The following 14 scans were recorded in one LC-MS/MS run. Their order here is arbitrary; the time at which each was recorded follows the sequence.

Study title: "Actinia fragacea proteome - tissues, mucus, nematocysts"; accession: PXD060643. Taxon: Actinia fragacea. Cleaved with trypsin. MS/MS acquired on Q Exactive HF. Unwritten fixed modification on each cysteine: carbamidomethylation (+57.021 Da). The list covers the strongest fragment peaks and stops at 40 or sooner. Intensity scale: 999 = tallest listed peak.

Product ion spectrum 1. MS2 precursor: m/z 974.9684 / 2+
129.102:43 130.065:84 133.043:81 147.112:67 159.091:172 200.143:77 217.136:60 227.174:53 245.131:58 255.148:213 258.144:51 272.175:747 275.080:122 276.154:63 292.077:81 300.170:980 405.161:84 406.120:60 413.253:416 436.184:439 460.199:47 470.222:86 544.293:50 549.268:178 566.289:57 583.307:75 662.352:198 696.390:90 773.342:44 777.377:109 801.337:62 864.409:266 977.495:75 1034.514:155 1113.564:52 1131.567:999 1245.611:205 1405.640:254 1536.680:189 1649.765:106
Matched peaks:
* 147.112 = y_1
* 276.154 = y_2
* 436.184 = y_3
* 549.268 = y_4
* 662.352 = y_5
* 777.377 = y_6
* 864.409 = y_7
* 977.495 = y_8
* 1034.514 = y_9
* 1131.567 = y_10
* 566.289 = y_10²⁺
* 1245.611 = y_11
* 1405.640 = y_12
* 1536.680 = y_13
* 1649.765 = y_14
* 300.170 = b_2
* 413.253 = b_3
* 544.293 = b_4
* 129.102 = y_1-H2O
* 258.144 = y_2-H2O
* 1113.564 = y_10-H2O
* 801.337 = b_6-NH3
* 272.175 = a_2
* 217.136 = internal LM-CO
* 227.174 = internal LL
* 245.131 = internal LM
* 275.080 = internal CN
* 292.077 = internal MC
* 405.161 = internal LMC
* 406.120 = internal MCN
* 470.222 = internal PGLSD
* 583.307 = internal PGLSDL
* 133.043 = imm(C(cam))
* 159.091 = imm(W)
Peptide call: WLLMCNPGLSDLICEK
How sure: high
Eluted at 75.5 min

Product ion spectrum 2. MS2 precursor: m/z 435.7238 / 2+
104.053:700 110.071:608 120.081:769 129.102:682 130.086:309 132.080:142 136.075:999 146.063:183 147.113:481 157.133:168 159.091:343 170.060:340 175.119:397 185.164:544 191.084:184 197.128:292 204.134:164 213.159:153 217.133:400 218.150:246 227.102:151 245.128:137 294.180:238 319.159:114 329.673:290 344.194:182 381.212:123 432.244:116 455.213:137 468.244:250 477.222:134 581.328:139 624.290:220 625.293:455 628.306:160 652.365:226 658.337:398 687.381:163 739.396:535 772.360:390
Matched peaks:
* 147.113 = y_1
* 294.180 = y_2
* 381.212 = y_3
* 468.244 = y_4
* 581.328 = y_5
* 652.365 = y_6
* 739.396 = y_7
* 129.102 = y_1-H2O
* 130.086 = y_1-NH3
* 191.084 = a_2
* 104.053 = imm(M)
* 120.081 = imm(F)
Peptide call: MSALSSFK
How sure: high
Eluted at 31.9 min

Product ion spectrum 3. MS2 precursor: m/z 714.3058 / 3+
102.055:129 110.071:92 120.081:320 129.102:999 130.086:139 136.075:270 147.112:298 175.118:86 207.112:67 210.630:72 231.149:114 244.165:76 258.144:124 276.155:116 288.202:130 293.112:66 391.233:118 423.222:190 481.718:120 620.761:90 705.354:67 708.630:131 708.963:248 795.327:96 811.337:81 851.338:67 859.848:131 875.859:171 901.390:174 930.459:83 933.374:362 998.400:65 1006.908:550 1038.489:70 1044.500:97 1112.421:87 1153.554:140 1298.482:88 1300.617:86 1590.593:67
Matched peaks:
* 147.112 = y_1
* 276.155 = y_2
* 423.222 = y_3
* 901.390 = y_7
* 811.337 = y_13²⁺
* 875.859 = y_14²⁺
* 1006.908 = y_16²⁺
* 481.718 = b_8²⁺
* 620.761 = b_10²⁺
* 795.327 = b_13²⁺
* 859.848 = b_14²⁺
* 933.374 = b_15²⁺
* 129.102 = y_1-H2O
* 130.086 = y_1-NH3
* 258.144 = y_2-H2O
* 998.400 = y_8-H2O
* 851.338 = b_14-NH3²⁺
* 708.630 = parent-NH3³⁺
* 293.112 = internal EY
* 102.055 = imm(E)
* 120.081 = imm(F)
* 136.075 = imm(Y)
* 708.963 = parent-NH3³⁺ isotope
Peptide call: KFDEGRNDYDGEYEFEK
How sure: high
Eluted at 32.8 min

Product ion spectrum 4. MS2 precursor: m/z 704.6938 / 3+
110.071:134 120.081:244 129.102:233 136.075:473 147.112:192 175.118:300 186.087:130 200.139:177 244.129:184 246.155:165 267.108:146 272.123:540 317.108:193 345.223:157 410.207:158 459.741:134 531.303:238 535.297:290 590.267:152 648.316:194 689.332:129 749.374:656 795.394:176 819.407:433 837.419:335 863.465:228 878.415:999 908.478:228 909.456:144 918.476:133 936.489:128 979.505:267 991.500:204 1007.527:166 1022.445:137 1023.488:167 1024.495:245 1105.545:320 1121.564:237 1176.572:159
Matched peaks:
* 175.118 = y_1
* 246.155 = y_2
* 345.223 = y_3
* 531.303 = y_4
* 749.374 = y_6
* 878.415 = y_7
* 991.500 = y_8
* 1105.545 = y_9
* 1176.572 = y_10
* 186.087 = b_3
* 535.297 = b_6
* 837.419 = b_10
* 936.489 = b_11
* 1007.527 = b_12
* 1121.564 = b_13
* 819.407 = b_10-H2O
* 410.207 = b_10-H2O²⁺
* 918.476 = b_11-H2O
* 459.741 = b_11-H2O²⁺
* 244.129 = internal GSV
* 110.071 = imm(H)
Peptide call: AGGHLVTGGSVANIESMWVAR
How sure: high
Eluted at 61.0 min

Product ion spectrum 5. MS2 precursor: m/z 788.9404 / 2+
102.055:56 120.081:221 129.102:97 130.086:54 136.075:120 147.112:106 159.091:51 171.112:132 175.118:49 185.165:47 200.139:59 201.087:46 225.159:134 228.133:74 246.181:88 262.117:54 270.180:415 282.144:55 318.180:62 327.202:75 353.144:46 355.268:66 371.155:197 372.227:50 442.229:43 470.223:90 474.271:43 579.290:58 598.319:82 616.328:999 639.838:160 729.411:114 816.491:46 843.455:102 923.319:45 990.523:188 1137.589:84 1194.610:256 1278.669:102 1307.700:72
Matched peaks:
* 147.112 = y_1
* 246.181 = y_2
* 616.328 = y_6
* 729.411 = y_7
* 843.455 = y_8
* 990.523 = y_9
* 1137.589 = y_10
* 1194.610 = y_11
* 1307.700 = y_12
* 171.112 = b_2
* 270.180 = b_3
* 129.102 = y_1-H2O
* 130.086 = y_1-NH3
* 598.319 = y_6-H2O
* 200.139 = internal NI-CO
* 228.133 = internal NI
* 262.117 = internal FN
* 318.180 = internal LGF
* 327.202 = internal GVLG
* 371.155 = internal PGTD
* 470.223 = internal PGTDV
* 120.081 = imm(F)
Peptide call: LGVLGFFNIPGTDVK
How sure: high
Eluted at 76.1 min

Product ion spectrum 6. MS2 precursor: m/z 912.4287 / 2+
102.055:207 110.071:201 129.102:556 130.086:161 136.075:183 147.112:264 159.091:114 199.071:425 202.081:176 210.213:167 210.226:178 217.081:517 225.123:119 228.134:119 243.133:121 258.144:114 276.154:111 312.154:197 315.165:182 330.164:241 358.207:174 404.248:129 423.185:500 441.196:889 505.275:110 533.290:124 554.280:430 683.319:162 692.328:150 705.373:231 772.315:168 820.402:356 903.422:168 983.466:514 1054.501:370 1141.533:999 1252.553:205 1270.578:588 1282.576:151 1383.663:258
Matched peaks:
* 147.112 = y_1
* 276.154 = y_2
* 404.248 = y_3
* 533.290 = y_4
* 705.373 = y_6
* 820.402 = y_7
* 983.466 = y_8
* 1054.501 = y_9
* 1141.533 = y_10
* 1270.578 = y_11
* 1383.663 = y_12
* 692.328 = y_12²⁺
* 225.123 = b_2
* 312.154 = b_3
* 441.196 = b_4
* 554.280 = b_5
* 683.319 = b_6
* 129.102 = y_1-H2O
* 130.086 = y_1-NH3
* 258.144 = y_2-H2O
* 1252.553 = y_11-H2O
* 423.185 = b_4-H2O
* 903.422 = parent-H2O²⁺
* 199.071 = internal SE-H2O
* 217.081 = internal SE
* 243.133 = internal EL
* 330.164 = internal ISE
* 102.055 = imm(E)
* 136.075 = imm(Y)
Peptide call: (pyro)-QISELESAYDTAEKEK
How sure: high
Eluted at 63.3 min

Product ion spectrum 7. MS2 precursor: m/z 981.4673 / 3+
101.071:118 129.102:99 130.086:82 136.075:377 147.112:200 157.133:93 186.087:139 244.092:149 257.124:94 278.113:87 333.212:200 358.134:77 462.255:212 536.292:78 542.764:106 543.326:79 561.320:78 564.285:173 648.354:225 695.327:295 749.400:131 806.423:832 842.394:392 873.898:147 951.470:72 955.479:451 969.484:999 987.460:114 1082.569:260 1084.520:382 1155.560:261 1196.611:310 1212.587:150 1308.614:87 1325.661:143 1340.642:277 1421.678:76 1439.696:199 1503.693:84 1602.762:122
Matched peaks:
* 147.112 = y_1
* 333.212 = y_3
* 462.255 = y_4
* 561.320 = y_5
* 648.354 = y_6
* 749.400 = y_7
* 806.423 = y_8
* 969.484 = y_9
* 1082.569 = y_10
* 1196.611 = y_11
* 1325.661 = y_12
* 1439.696 = y_13
* 1602.762 = y_14
* 564.285 = b_5
* 695.327 = b_6
* 842.394 = b_7
* 955.479 = b_8
* 1084.520 = b_9
* 542.764 = b_9²⁺
* 1155.560 = b_10
* 1212.587 = b_11
* 1340.642 = b_12
* 1503.693 = b_13
* 873.898 = b_15²⁺
* 987.460 = b_17²⁺
* 129.102 = y_1-H2O
* 130.086 = y_1-NH3
* 951.470 = y_9-H2O
* 1421.678 = y_13-H2O
* 157.133 = a_2
* 536.292 = a_5
* 186.087 = internal GQ
* 244.092 = internal NE
* 257.124 = internal AGQ
* 278.113 = internal YN
* 358.134 = internal NEN
* 101.071 = imm(Q)
* 136.075 = imm(Y)
Peptide call: AIQNHMFIEAGQYNENLYGTSVESVK
How sure: high
Eluted at 58.4 min

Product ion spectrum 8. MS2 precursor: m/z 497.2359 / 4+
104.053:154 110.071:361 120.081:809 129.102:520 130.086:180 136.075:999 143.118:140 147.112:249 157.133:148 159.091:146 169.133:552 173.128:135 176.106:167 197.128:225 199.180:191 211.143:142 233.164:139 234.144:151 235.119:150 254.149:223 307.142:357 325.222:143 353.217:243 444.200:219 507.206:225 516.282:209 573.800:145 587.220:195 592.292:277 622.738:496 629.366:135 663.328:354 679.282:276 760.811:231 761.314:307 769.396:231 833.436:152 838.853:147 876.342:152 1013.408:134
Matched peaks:
* 147.112 = y_1
* 307.142 = y_2
* 444.200 = y_3
* 761.314 = y_5
* 876.342 = y_6
* 1013.408 = y_7
* 507.206 = y_7²⁺
* 587.220 = y_8²⁺
* 622.738 = y_9²⁺
* 679.282 = y_10²⁺
* 760.811 = y_11²⁺
* 838.853 = y_13²⁺
* 211.143 = b_2
* 629.366 = b_6
* 129.102 = y_1-H2O
* 130.086 = y_1-NH3
* 169.133 = internal PV-CO
* 197.128 = internal PV
* 254.149 = internal PVG
* 353.217 = internal PVGV
* 516.282 = internal PVGVY
* 104.053 = imm(M)
* 110.071 = imm(H)
* 136.075 = imm(Y)
* 159.091 = imm(W)
Peptide call: IPVGVYLACHDMWHCK
How sure: high
Eluted at 51.5 min

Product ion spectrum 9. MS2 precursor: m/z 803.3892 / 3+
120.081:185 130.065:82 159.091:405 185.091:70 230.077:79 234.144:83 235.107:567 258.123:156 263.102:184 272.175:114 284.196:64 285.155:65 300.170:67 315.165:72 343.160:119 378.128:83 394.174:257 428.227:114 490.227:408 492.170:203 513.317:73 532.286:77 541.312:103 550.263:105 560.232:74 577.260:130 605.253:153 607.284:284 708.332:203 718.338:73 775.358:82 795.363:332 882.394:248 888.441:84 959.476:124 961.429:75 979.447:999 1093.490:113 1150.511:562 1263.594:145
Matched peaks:
* 234.144 = y_2
* 394.174 = y_3
* 550.263 = y_5
* 607.284 = y_6
* 708.332 = y_7
* 795.363 = y_8
* 882.394 = y_9
* 979.447 = y_10
* 490.227 = y_10²⁺
* 1093.490 = y_11
* 1150.511 = y_12
* 1263.594 = y_13
* 263.102 = b_2
* 378.128 = b_3
* 492.170 = b_5
* 605.253 = b_6
* 718.338 = b_7
* 775.358 = b_8
* 888.441 = b_9
* 959.476 = b_10
* 961.429 = y_10-H2O
* 235.107 = a_2
* 577.260 = a_6
* 185.091 = internal PS
* 230.077 = internal DGG
* 258.123 = internal AW
* 272.175 = internal WI-CO
* 284.196 = internal GIL
* 285.155 = internal IGN
* 300.170 = internal WI
* 315.165 = internal TGGV
* 343.160 = internal DGGI
* 428.227 = internal GLAW
* 120.081 = imm(F)
* 159.091 = imm(W)
Peptide call: DFDGGILGLAWIGNPSSTGGVCSK
How sure: high
Eluted at 76.6 min

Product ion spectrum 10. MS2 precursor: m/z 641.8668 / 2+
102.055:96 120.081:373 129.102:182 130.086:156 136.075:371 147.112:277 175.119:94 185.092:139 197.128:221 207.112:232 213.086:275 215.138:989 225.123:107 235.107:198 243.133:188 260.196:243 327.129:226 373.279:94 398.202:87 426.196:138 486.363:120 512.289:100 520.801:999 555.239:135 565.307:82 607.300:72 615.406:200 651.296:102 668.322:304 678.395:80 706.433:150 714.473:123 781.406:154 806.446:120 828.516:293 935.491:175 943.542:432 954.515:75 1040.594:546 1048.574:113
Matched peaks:
* 147.112 = y_1
* 260.196 = y_2
* 373.279 = y_3
* 486.363 = y_4
* 615.406 = y_5
* 714.473 = y_6
* 828.516 = y_7
* 943.542 = y_8
* 1040.594 = y_9
* 520.801 = y_9²⁺
* 243.133 = b_2
* 668.322 = b_6
* 129.102 = y_1-H2O
* 130.086 = y_1-NH3
* 512.289 = y_9-NH3²⁺
* 225.123 = b_2-H2O
* 651.296 = b_6-NH3
* 102.055 = a_1
* 215.138 = a_2
* 185.092 = internal PD-CO
* 213.086 = internal PD
* 327.129 = internal PDN
* 426.196 = internal PDNV
* 555.239 = internal PDNVE
Peptide call: ELPDNVELILK
How sure: high
Eluted at 64.1 min

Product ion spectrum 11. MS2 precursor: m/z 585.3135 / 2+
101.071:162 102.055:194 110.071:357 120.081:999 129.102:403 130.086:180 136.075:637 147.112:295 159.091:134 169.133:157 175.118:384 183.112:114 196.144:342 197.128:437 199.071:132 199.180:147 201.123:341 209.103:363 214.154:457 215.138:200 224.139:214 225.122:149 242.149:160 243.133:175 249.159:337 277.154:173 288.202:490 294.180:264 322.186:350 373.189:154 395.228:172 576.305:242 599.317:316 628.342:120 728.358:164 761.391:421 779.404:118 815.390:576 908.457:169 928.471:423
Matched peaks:
* 147.112 = y_1
* 294.180 = y_2
* 395.228 = y_3
* 599.317 = y_5
* 728.358 = y_6
* 815.390 = y_7
* 928.471 = y_8
* 242.149 = b_2
* 129.102 = y_1-H2O
* 130.086 = y_1-NH3
* 277.154 = y_2-NH3
* 224.139 = b_2-H2O
* 225.122 = b_2-NH3
* 101.071 = a_1
* 214.154 = a_2
* 576.305 = parent-H2O²⁺
* 183.112 = internal LS-H2O
* 201.123 = internal LS
* 102.055 = imm(E)
* 120.081 = imm(F)
Peptide call: QLLSEGFTFK
How sure: high
Eluted at 56.5 min

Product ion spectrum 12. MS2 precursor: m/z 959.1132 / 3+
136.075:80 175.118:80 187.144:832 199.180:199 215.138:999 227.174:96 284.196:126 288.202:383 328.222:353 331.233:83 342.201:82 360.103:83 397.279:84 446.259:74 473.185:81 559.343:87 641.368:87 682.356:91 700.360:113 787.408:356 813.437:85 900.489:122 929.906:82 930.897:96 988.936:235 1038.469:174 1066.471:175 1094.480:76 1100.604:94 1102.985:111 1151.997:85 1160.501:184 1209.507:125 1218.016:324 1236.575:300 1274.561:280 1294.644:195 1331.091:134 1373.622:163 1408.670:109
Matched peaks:
* 175.118 = y_1
* 288.202 = y_2
* 1066.471 = y_8
* 1236.575 = y_10
* 1373.622 = y_11
* 988.936 = y_16²⁺
* 1038.469 = y_17²⁺
* 1102.985 = y_18²⁺
* 1160.501 = y_19²⁺
* 1218.016 = y_20²⁺
* 1274.561 = y_21²⁺
* 1331.091 = y_22²⁺
* 215.138 = b_2
* 328.222 = b_3
* 929.906 = y_15-NH3²⁺
* 1094.480 = y_18-NH3²⁺
* 1151.997 = y_19-NH3²⁺
* 1209.507 = y_20-NH3²⁺
* 187.144 = a_2
* 199.180 = internal LL-CO
* 227.174 = internal LL
* 342.201 = internal LLD
* 360.103 = internal DDE
* 473.185 = internal LDDE
Peptide call: TLLLDDEVTQMNEHGINCFNQDLR
How sure: high
Eluted at 68.9 min

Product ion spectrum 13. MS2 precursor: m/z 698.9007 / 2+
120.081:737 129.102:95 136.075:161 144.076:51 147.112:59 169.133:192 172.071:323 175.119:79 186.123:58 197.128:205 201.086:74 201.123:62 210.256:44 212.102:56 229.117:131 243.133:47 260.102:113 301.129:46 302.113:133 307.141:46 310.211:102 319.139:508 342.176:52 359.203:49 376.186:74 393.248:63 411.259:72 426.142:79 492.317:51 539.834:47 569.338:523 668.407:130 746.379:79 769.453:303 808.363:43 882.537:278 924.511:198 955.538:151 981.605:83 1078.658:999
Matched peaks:
* 175.119 = y_1
* 359.203 = y_3
* 569.338 = y_5
* 668.407 = y_6
* 769.453 = y_7
* 882.537 = y_8
* 981.605 = y_9
* 1078.658 = y_10
* 539.834 = y_10²⁺
* 172.071 = b_2
* 319.139 = b_3
* 342.176 = y_3-NH3
* 301.129 = b_3-H2O
* 302.113 = b_3-NH3
* 144.076 = a_2
* 169.133 = internal PV-CO
* 197.128 = internal PV
* 201.123 = internal TV
* 310.211 = internal PVL
* 411.259 = internal PVLT
* 120.081 = imm(F)
Peptide call: NGFPVLTVPLPSR
How sure: high
Eluted at 69.5 min

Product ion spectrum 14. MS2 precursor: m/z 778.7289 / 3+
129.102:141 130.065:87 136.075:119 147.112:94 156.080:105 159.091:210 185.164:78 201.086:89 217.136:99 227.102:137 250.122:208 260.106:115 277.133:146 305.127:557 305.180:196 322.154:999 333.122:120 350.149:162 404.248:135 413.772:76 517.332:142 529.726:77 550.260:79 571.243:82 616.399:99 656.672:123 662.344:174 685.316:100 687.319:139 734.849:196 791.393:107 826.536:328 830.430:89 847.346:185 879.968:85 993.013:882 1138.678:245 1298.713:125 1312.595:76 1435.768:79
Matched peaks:
* 147.112 = y_1
* 305.180 = y_3
* 404.248 = y_4
* 517.332 = y_5
* 616.399 = y_6
* 826.536 = y_8
* 413.772 = y_8²⁺
* 1138.678 = y_11
* 1298.713 = y_12
* 1435.768 = y_13
* 830.430 = y_15²⁺
* 879.968 = y_16²⁺
* 993.013 = y_18²⁺
* 662.344 = y_18³⁺
* 350.149 = b_2
* 129.102 = y_1-H2O
* 322.154 = a_2
* 227.102 = internal PE
* 550.260 = internal PEVSH
* 687.319 = internal PEVSHH
* 136.075 = imm(Y)
* 159.091 = imm(W)
Peptide call: WYPEVSHHCPNTPIVLVGTK
How sure: high
Eluted at 48.0 min